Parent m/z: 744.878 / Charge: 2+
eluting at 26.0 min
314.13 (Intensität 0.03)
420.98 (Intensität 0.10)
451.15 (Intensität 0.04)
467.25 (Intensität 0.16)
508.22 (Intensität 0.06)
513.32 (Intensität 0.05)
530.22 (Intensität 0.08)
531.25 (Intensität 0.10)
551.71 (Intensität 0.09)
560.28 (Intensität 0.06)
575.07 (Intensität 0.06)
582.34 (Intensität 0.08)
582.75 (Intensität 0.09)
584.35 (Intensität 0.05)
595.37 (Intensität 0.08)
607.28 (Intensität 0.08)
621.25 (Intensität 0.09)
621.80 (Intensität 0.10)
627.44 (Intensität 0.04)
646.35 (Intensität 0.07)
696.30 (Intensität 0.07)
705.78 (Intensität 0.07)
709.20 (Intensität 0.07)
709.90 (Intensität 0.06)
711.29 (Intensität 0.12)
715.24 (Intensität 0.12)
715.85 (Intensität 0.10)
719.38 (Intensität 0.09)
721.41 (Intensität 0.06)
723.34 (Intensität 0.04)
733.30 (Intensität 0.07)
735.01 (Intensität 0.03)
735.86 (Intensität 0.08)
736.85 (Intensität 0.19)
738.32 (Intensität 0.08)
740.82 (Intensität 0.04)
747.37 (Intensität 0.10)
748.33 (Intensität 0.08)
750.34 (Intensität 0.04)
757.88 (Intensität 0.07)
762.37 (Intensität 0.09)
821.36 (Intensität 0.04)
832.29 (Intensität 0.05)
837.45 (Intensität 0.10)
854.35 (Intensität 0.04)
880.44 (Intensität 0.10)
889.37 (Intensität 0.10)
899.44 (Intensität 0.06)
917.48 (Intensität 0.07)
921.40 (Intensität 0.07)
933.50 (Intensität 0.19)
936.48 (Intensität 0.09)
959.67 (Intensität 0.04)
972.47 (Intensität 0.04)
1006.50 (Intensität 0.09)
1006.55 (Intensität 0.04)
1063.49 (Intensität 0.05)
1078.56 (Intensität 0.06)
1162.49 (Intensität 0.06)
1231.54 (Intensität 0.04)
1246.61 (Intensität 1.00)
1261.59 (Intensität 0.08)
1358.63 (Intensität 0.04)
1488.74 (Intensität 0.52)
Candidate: EIPTDPDHAPLAGR
Match probability: 90%
Modified residues: none | Monoisotopic mass: 1487.7369 Da | Share of listed intensity explained: 35% | Bonds covered: 5 of 13 | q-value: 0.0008 | Source protein: RNA polymerase ECF-type sigma factor (CCNA_02790, A0A0H3CAQ5) | Position in protein: 94-107 | Residues whose order the peaks leave open: E1-I2, P3-D5, P6-D7, P10-R14
Annotated peaks: 513.32 (y(5)), 584.35 (y(6)), 721.41 (y(7)), 933.50 (y(9)), 467.25 (y(9)^2), 1246.61 (y(12)), 750.34 (b(7)-18), 735.86 (precursor-18^2), 1488.74 (precursor)

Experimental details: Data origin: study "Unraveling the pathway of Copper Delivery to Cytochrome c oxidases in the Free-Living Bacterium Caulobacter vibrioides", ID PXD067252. The sample derives from Caulobacter vibrioides NA1000. The proteins underwent trypsin digestion. Analysis was carried out on timsTOF Pro.